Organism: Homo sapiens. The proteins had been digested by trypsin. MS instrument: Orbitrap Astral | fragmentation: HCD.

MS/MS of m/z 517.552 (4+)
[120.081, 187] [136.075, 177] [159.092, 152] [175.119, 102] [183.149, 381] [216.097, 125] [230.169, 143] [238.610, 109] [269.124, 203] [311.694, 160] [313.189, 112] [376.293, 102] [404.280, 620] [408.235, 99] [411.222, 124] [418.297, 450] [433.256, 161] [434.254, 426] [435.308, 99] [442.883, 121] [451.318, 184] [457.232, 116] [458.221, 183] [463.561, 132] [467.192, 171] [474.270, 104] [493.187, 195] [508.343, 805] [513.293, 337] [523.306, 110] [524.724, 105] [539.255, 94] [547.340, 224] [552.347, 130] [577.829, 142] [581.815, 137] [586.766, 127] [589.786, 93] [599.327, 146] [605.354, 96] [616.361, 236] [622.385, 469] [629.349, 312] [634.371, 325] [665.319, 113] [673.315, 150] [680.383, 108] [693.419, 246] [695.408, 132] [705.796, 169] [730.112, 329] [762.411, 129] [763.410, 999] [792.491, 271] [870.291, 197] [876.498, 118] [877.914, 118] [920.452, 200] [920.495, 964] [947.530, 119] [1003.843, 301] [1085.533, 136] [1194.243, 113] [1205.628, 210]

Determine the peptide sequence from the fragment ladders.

From precursor m/z 517.552 and charge 4+, the neutral mass comes to 2066.179 Da.

In the y series, reading runs from the C-terminus and begins at water plus a proton (19.018):
y1 451.318: +432.300 = K(+304.21)
y2 508.343: +57.025 = G
y3 622.385: +114.042 = N
y4 693.419: +71.034 = A
y5 792.491: +99.072 = V
Remaining mass between the last y ion and MH+: 1274.70 = an unread stretch

Stepping through the b ions from the N-terminus, beginning from a proton (1.007):
b1 434.254: +433.247 = E with the terminal +304.21
b2 547.340: +113.086 = L/I
b3 634.371: +87.031 = S
b4 763.410: +129.039 = E
b5 876.498: +113.088 = L/I
b6 947.530: +71.032 = A

The complement of y 792.491 lies 328.17 from b 947.530: an unread stretch

The steps fix [TMTpro]-ELSELA<328.17>VANGK[TMTpro], where a mass stands for residues that they leave open. Any L could be I.

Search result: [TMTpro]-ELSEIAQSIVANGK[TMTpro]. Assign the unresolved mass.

Gap 328.17 -> QSI (328.175)
Total: 2066.187 Da calculated, 2066.179 Da from the precursor.

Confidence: 0.99
What each peak is: 311.694 (y3^2); 434.254 (b1); 451.318 (y1); 508.343 (y2); 513.293 (parent-17^4); 547.340 (b2); 605.354 (y3-17); 616.361 (b3-18); 622.385 (y3); 634.371 (b3); 693.419 (y4); 763.410 (b4); 792.491 (y5); 876.498 (b5); 947.530 (b6)